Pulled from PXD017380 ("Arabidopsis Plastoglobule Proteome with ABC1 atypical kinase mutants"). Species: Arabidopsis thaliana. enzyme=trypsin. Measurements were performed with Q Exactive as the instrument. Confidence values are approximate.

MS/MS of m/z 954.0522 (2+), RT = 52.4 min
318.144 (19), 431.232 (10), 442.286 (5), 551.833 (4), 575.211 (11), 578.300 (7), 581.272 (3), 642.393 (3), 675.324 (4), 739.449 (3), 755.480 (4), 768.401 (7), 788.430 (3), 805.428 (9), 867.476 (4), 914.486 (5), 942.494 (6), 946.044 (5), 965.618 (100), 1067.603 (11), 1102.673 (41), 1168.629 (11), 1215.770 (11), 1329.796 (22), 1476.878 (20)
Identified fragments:
318.144 b2
431.232 b3
442.286 y4
551.833 y10²⁺
578.300 b4
642.393 y6
675.324 b5-NH3
755.480 y7
805.428 b6
914.486 a7
942.494 b7
965.618 y9
1102.673 y10
1215.770 y11
1329.796 y12
1476.878 y13
Proposed peptides:
* W[+31.9898]VLFNLHPLLSIGLPR (0.90)
Precursor error: +3.6 ppm | Share of listed intensity explained: 83% | Cleavages seen: 9 of 15 | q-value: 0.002 | Residues the ladder does not order: W1-V2, P8-L9, S11-I12, G13-R16